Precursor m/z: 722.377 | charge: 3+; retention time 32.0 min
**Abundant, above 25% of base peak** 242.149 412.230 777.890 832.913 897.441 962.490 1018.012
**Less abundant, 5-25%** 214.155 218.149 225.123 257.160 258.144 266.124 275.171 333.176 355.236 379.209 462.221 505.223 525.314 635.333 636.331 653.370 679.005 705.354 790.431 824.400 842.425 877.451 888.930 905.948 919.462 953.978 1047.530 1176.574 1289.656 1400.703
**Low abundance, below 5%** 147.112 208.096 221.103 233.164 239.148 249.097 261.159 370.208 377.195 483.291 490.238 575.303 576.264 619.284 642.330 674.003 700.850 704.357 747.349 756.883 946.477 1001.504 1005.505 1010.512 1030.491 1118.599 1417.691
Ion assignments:
147.112	y1
275.171	y2
412.230	y3
525.314	y4
653.370	y5
790.431	y6
1047.530	y8
1176.574	y9
1289.656	y10
777.890	y12^2
905.948	y14^2
962.490	y15^2
242.149	b2
355.236	b3
483.291	b4
1118.599	b9
756.883	b12^2
877.451	b14^2
257.160	y2-H2O
258.144	y2-NH3
636.331	y10-H2O^2
700.850	y11-NH3^2
832.913	y13-H2O^2
897.441	y14-NH3^2
953.978	y15-NH3^2
1018.012	y16-NH3^2
225.123	b2-NH3
1001.504	b16-NH3^2
214.155	a2
266.124	internal QH
370.208	internal QLQ
379.209	internal HQL
Assignment: IQLQQHQLEQEHQLHQK
Conf.: 0.99
Mods: none | Calculated mass: 2164.1137 Da | Backbone bonds with an ion: 13 of 16 | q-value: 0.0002

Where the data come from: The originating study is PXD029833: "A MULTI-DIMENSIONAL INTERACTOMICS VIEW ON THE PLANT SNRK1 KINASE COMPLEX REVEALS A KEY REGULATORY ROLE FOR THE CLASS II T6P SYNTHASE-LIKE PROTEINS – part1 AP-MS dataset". Sample origin: Arabidopsis thaliana. The protease here was trypsin.